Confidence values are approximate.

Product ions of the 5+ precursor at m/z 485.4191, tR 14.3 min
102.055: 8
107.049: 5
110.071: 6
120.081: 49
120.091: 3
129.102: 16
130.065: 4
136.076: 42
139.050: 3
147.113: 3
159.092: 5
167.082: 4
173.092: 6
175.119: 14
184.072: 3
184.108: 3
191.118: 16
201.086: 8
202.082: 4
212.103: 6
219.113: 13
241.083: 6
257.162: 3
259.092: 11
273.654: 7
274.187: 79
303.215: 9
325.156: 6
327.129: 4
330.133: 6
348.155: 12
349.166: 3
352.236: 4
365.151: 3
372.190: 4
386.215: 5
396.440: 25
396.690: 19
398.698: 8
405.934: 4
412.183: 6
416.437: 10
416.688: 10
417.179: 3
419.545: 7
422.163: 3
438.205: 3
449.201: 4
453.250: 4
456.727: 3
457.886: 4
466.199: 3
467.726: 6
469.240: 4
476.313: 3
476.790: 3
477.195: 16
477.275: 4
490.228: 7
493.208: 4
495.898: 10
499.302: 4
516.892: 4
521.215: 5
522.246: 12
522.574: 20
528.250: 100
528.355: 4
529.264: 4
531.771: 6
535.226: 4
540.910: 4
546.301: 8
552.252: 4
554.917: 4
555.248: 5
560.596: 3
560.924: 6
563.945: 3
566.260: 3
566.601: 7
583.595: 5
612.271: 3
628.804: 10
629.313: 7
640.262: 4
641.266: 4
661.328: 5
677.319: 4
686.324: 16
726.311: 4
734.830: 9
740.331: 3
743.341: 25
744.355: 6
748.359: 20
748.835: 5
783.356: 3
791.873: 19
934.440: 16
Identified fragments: y13 3+ (528.250), imm F (120.081), imm Y (136.076), y12 2+ (743.341), y6 (748.359), y13 2+ (791.873), b4 (477.195), y11 2+ (686.324), a2 (191.118), y7 (934.440), y1 (175.119), b2 (219.113), b3 (348.155), int(EE) (259.092), y10 2+ (628.804), y12 3+ (495.898), y2 (303.215), y12-NH3 2+ (734.830), int(AE) (201.086), imm E (102.055), y4 (546.301), y10 3+ (419.545), y4 2+ (273.654), int(AE-CO) (173.092), int(EE-H2O) (241.083), y7 2+ (467.726), y8 2+ (531.771), int(AEE) (330.133), imm H (110.071), int(NP) (212.103), imm W (159.092), y5 (661.328), b5 (640.262), a4 (449.201), int(SN) (202.082), y11-H2O 2+ (677.319), int(NEK) (372.190), y11 3+ (457.886), int(PND) (327.129), a5 (612.271), int(NP-CO) (184.108), y13-NH3 2+ (783.356), int(SN-H2O) (184.072), y14 3+ (566.260)
Peptide: FAEEYSNPNDGHKWSDNEKR 99%
Explained intensity: 57% | Backbone bonds with an ion: 16 of 19 | Protein: Sulfatase (Amuc_1755, B2UML7) | Protein positions: 303-322 | Neutral mass: 2422.059 Da

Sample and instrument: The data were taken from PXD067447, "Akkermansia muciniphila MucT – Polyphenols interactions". Source species: Akkermansia muciniphila ATCC BAA-835. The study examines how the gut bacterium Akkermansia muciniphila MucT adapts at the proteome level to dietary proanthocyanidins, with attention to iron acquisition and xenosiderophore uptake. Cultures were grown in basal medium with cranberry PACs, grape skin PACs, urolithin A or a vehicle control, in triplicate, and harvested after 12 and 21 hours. The protease here was trypsin. Acquisition: HCD on Orbitrap Exploris 480.